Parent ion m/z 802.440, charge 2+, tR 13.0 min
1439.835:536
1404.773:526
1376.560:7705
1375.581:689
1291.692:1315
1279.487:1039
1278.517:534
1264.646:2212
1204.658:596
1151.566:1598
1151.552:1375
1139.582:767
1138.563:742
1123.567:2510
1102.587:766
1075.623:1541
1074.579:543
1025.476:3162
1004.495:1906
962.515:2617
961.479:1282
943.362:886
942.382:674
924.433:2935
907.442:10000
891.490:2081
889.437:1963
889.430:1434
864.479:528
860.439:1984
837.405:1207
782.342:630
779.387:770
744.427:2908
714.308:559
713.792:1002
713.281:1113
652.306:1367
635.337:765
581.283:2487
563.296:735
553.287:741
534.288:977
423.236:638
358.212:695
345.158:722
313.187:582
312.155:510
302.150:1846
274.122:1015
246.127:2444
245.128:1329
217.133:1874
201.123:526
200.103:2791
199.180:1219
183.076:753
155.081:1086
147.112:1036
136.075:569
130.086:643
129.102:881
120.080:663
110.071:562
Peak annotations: 147.112 (y1 +K); 534.288 (y5); 744.427 (y7 +PI); 891.490 (y8 +F); 962.515 (y9 +A); 1075.623 (y10 +L); 1204.658 (y11 +E); 1291.692 (y12 +S); 1404.773 (y13 +I); 200.103 (b2 +AQ); 313.187 (b3 +I); 860.439 (b8); 129.102 (y1-H2O); 130.086 (y1-NH3); 183.076 (b2-NH3); 358.212 (FPI internal); 120.080 (imm(F))
Top hit: AQISELAFPITASQK - very strong, 99%
Molecular formula: C72H118N18O23
Cleavages seen: 9 of 14
Precursor neutral mass: 1602.865 Da

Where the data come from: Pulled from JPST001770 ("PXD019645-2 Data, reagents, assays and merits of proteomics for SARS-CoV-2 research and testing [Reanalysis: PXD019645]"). For digestion, trypsin was used. Recorded on Orbitrap Fusion Lumos.